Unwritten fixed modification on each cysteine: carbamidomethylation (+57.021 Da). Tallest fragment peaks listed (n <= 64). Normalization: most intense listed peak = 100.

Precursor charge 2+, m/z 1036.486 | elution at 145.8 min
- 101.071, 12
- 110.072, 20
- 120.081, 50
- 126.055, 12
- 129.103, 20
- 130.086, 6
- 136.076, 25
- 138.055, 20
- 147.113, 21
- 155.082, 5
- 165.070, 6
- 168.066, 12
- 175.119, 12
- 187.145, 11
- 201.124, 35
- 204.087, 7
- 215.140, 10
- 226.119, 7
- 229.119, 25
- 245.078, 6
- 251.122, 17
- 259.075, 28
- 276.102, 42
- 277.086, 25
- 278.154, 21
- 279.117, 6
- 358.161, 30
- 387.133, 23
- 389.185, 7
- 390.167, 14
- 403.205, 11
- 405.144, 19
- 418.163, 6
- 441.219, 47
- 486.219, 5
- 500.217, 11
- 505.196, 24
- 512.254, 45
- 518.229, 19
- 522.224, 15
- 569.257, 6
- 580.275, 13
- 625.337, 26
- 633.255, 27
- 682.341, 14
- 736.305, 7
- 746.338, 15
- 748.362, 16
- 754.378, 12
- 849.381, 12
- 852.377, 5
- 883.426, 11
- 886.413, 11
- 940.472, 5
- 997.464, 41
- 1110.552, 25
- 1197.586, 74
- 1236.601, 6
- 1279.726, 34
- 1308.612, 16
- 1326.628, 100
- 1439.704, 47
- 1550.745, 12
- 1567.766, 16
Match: DLEM(+15.99)QIESLNEELAYMK (99%)
Explained intensity: 72% | Backbone bonds with an ion: 15 of 16 | Order not fixed by the main ion series: D1-L2
Peak annotations: 147.113 = y1 | 278.154 = y2 | 441.219 = y3 | 512.254 = y4 | 625.337 = y5 | 754.378 = y6 | 883.426 = y7 | 997.464 = y8 | 1110.552 = y9 | 1197.586 = y10 | 1326.628 = y11 | 1439.704 = y12 | 1567.766 = y13 | 229.119 = b2 | 358.161 = b3 | 505.196 = b4 | 633.255 = b5 | 746.338 = b6 | 129.103 = y1-H2O | 130.086 = y1-NH3 | 1308.612 = y11-H2O | 1550.745 = y13-NH3 | 569.257 = b5-CH4SO | 682.341 = b6-CH4SO | 201.124 = a2 | 259.075 = int. EM(+15.99)-H2O | 276.102 = int. M(+15.99)Q | 277.086 = int. EM(+15.99) | 387.133 = int. EM(+15.99)Q-H2O | 389.185 = int. M(+15.99)QI | 390.167 = int. LEM(+15.99) | 405.144 = int. EM(+15.99)Q | 486.219 = int. LNEE | 518.229 = int. LEM(+15.99)Q | 101.071 = imm(Q) | 136.076 = imm(Y)

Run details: Taxon: Homo sapiens. Recorded for this sample: material: stimulated saliva; extract: LysC and trypsin digest; method: nano-LC C18 reversed phase, Q Exactive HF, top12 DDA HCD. Note that fragmentation was by HCD.